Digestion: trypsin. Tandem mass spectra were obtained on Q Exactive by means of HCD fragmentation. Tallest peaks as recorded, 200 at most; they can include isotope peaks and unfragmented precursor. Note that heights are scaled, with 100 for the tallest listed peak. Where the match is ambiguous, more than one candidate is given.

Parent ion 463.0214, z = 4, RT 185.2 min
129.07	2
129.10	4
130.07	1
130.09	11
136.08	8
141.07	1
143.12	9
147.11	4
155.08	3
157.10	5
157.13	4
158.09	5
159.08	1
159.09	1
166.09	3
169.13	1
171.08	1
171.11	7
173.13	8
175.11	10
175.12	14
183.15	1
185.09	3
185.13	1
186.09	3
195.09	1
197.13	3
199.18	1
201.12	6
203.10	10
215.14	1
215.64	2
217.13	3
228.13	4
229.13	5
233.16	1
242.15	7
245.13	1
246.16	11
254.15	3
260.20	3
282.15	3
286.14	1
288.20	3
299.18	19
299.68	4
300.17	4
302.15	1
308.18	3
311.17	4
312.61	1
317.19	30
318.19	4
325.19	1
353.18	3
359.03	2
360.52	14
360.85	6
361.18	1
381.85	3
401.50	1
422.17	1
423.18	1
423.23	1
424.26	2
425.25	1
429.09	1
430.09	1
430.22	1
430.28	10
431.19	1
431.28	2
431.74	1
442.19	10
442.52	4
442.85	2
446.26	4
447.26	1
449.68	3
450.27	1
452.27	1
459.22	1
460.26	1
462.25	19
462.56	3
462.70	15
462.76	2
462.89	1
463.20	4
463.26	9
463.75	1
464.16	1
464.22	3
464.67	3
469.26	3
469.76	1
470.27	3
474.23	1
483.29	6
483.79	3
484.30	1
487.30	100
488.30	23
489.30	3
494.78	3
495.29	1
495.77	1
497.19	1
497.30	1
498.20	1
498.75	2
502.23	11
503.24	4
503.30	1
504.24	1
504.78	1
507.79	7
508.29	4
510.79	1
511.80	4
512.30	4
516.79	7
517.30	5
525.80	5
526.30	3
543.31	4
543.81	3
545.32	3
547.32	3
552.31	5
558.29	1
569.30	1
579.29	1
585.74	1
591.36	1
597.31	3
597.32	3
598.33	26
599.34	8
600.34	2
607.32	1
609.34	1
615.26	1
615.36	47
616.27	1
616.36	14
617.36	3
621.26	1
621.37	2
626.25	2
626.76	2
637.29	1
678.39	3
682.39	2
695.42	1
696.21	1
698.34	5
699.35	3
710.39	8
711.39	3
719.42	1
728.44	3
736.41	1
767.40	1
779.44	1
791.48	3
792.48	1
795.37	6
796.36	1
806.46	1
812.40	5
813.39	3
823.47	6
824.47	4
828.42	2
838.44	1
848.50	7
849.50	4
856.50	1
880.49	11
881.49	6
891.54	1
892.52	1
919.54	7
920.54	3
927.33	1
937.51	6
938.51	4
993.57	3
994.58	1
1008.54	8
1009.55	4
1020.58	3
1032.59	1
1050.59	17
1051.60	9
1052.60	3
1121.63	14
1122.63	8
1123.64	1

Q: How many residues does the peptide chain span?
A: 19 residues long.

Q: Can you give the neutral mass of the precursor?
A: By the relation M = (m/z − 1.00728) × 4, M is 1848.056 Da.

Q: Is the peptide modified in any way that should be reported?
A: Nope.

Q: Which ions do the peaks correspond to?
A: 175.12 (y1+), 246.16 (y2+), 317.19 (y3+), 430.28 (y4+), 215.64 (y4++), 487.30 (y5+), 615.36 (y6+), 308.18 (y6++), 728.44 (y7+), 856.50 (y9+), 695.42 (y14++), 203.10 (b2+), 710.39 (b7+), 823.47 (b8+), 880.49 (b9+), 993.57 (b10+), 1050.59 (b11+), 525.80 (b11++), 1121.63 (b12+), 158.09 (y1-NH3+), 229.13 (y2-NH3+), 300.17 (y3-NH3+), 470.27 (y5-NH3+), 598.33 (y6-NH3+), 185.09 (b2-H2O+), 579.29 (b6-H2O+), 431.74 (b9-H2O++), 1032.59 (b11-H2O+), 516.79 (b11-H2O++), 552.31 (b12-H2O++), 175.11 (a2+), 682.39 (a7+), 129.07 (GA internal), 143.12 (LG-CO internal), 157.13 (AI-CO internal), 171.11 (LG internal), 173.13 (SL-CO internal), 185.13 (AI internal), 186.09 (QG internal), 195.09 (GH internal), 201.12 (SL internal), 228.13 (GIG internal), 242.15 (IQ internal), 318.19 (y3+ isotope), 488.30 (y5+ isotope), 489.30 (y5+ 2nd isotope), 517.30 (b11-H2O++ isotope), 526.30 (b11++ isotope), 616.36 (y6+ isotope), 617.36 (y6+ 2nd isotope), 711.39 (b7+ isotope), 824.47 (b8+ isotope), 881.49 (b9+ isotope), 994.58 (b10+ isotope), 1051.60 (b11+ isotope), 1052.60 (b11+ 2nd isotope), 1122.63 (b12+ isotope), 1123.64 (b12+ 2nd isotope)

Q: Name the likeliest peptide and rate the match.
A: TTSLGHIIGIGAIQGLAAR, 0.99

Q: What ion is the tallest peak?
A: m/z 487.30 is labelled y5+, which refers to the last 5 residues (GLAAR), charge 1+.

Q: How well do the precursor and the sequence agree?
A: Calculated m/z: 463.0218; error: -0.9 ppm.

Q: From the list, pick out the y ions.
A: y1, y2, y3, y4, y5, y6, y7, y9 and y14.

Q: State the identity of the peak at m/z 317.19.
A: The peak at m/z 317.19 comes from y3+, that is, the last 3 residues (AAR), charge 1+.